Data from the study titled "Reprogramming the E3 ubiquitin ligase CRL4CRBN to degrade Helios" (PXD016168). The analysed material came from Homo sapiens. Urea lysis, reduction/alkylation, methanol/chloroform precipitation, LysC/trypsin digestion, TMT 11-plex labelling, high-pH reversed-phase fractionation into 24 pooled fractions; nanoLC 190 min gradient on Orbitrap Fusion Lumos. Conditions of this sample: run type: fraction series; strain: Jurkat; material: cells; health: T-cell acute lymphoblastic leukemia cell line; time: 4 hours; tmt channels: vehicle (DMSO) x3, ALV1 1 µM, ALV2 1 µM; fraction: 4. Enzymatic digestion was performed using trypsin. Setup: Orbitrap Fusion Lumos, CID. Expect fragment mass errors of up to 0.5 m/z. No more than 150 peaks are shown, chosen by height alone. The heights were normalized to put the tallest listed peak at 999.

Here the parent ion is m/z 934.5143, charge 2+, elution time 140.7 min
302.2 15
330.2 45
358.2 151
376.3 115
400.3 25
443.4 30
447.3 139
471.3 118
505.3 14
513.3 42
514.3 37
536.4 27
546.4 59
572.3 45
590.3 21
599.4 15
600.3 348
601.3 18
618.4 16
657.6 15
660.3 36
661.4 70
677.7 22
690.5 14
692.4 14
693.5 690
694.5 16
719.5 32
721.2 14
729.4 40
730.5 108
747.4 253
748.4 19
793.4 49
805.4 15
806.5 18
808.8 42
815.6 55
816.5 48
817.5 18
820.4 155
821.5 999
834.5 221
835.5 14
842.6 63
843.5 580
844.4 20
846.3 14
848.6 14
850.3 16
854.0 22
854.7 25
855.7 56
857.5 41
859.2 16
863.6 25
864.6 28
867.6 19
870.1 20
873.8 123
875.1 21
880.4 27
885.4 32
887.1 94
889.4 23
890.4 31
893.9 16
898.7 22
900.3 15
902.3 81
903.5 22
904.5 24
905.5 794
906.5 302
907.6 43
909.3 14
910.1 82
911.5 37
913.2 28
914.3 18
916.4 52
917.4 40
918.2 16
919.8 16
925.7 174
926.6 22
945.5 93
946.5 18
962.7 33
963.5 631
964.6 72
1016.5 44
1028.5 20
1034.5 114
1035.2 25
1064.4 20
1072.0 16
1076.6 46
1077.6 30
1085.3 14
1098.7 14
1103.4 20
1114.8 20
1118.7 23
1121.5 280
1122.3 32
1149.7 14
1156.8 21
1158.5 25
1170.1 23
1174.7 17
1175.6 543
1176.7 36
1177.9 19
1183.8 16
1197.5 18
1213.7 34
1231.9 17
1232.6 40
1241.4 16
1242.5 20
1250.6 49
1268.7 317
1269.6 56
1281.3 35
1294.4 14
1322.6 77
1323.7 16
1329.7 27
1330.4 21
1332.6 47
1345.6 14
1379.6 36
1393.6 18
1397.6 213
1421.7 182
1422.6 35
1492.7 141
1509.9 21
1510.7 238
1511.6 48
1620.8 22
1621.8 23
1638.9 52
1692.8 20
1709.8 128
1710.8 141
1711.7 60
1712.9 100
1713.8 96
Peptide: (tmt)-QLEFSEPDFVAK(tmt), probability 99%
Formula: C81[13C]8H136N16[15N]2O25 | Monoisotopic mass: 1867.0133 Da | Precursor mass error: +0.4 ppm | Explained intensity: 58% | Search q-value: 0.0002 | Protein match: Uncharacterized protein C14orf119 (C14orf119, Q9NWQ9) | Species: Homo sapiens
Annotation: 330.2 -> a1 | 358.2 -> b1 | 376.3 -> y1 | 443.4 -> a2 | 447.3 -> y2 | 471.3 -> b2 | 546.4 -> y3 | 572.3 -> a3 | 600.3 -> b3 | 601.3 -> b3+i | 693.5 -> y4 | 694.5 -> y4+i | 719.5 -> a4 | 729.4 -> b4-H2O | 730.5 -> b4-NH3 | 747.4 -> b4 | 748.4 -> b4+i | 834.5 -> b5 | 835.5 -> b5+i | 905.5 -> y6 | 906.5 -> y6+i | 925.7 -> p-H2O^2 | 945.5 -> b6-H2O | 963.5 -> b6 | 964.6 -> b6+i | 1016.5 -> y7-H2O | 1034.5 -> y7 | 1121.5 -> y8 | 1158.5 -> b8-NH3 | 1175.6 -> b8 | 1176.7 -> b8+i | 1250.6 -> y9-H2O | 1268.7 -> y9 | 1269.6 -> y9+i | 1322.6 -> b9 | 1323.7 -> b9+i | 1379.6 -> y10-H2O | 1397.6 -> y10 | 1421.7 -> b10 | 1422.6 -> b10+i | 1492.7 -> b11 | 1510.7 -> y11 | 1511.6 -> y11+i